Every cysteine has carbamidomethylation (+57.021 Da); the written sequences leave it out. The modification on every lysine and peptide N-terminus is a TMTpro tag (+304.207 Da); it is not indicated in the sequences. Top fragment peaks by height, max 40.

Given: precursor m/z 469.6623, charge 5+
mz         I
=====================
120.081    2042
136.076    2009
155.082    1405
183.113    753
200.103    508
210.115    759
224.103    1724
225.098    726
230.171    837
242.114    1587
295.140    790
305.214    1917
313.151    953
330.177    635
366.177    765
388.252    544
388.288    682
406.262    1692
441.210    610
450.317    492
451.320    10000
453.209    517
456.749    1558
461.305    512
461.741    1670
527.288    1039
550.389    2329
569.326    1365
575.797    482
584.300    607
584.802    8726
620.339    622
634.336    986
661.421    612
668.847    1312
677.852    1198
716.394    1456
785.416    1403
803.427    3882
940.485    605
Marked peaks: 451.320 (y1), 550.389 (y2), 406.262 (b1), 569.326 (b2), 716.394 (b3), 803.427 (b4), 940.485 (b5), 527.288 (b6^2), 584.802 (b7^2), 634.336 (b8^2), 677.852 (b9^2), 661.421 (y3-17), 785.416 (b4-18), 461.741 (b5-18^2), 575.797 (b7-18^2), 668.847 (b9-18^2), 155.082 (int. PG), 200.103 (int. AQ), 224.103 (int. SPG-18), 225.098 (int. SH), 242.114 (int. SPG), 313.151 (int. PGSA), 366.177 (int. HID), 441.210 (int. PGSAQ), 453.209 (int. SHID), 120.081 (immonium F), 136.076 (immonium Y), 305.214 (tag ion)
Best candidate: TYFSHIDVSPGSAQVK - confident, 99%
Formula: C94[13C]14H168N22[15N]4O31 | Mass error: +1.3 ppm | Intensity explained: 86% | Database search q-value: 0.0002 | Measured neutral mass: 2343.275 Da | Order taken from the database: P10-Q14

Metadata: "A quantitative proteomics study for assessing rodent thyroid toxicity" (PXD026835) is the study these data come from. Organism of origin: Rattus norvegicus. Sample details: strain: Wistar (RjHan:WI), male; material: liver; fraction: 1. The digesting enzyme was trypsin. Measured on Q Exactive HF (HCD).